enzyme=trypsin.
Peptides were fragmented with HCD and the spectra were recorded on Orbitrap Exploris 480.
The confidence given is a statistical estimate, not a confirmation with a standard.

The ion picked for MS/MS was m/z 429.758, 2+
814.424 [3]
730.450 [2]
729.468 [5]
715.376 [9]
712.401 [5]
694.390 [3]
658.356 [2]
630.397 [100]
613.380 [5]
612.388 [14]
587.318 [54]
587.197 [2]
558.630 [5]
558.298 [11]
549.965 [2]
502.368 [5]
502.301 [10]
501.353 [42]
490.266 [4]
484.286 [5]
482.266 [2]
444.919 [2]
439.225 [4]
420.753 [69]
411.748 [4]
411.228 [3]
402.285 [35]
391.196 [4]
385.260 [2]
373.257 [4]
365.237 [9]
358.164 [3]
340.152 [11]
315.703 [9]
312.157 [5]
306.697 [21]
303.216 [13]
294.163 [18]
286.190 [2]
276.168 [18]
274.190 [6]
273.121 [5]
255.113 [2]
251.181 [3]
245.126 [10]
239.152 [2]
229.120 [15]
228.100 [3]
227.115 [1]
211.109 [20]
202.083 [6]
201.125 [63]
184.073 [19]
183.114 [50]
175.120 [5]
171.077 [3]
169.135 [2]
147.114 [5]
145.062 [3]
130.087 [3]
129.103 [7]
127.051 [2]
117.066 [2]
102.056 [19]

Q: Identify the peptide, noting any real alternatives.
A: EVEVVRK
Reliability: 99%

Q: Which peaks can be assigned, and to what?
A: 102.06 [a_1] | 129.10 [y_1-H2O] | 130.09 [y_1-NH3] | 147.11 [y_1] | 201.13 [a_2] | 211.11 [b_2-H2O] | 229.12 [b_2] | 251.18 [y_4++] | 286.19 [y_2-NH3] | 303.22 [y_2] | 306.70 [y_5-H2O++] | 315.70 [y_5++] | 340.15 [b_3-H2O] | 358.16 [b_3] | 365.24 [y_6++] | 385.26 [y_3-NH3] | 402.29 [y_3] | 420.75 [precursor-H2O++] | 439.23 [b_4-H2O] | 501.35 [y_4] | 612.39 [y_5-H2O] | 630.40 [y_5] | 694.39 [b_6-H2O] | 712.40 [b_6] | 729.47 [y_6]
Likely interfering peptide: GSGAPVDTR/2 at m/z 430.22, with 145.06 [b_2] | 175.12 [y_1] | 202.08 [b_3] | 273.12 [b_4] | 276.17 [y_2] | 391.20 [y_3] | 490.27 [y_4] | 587.32 [y_5] | 658.36 [y_6] | 715.38 [y_7]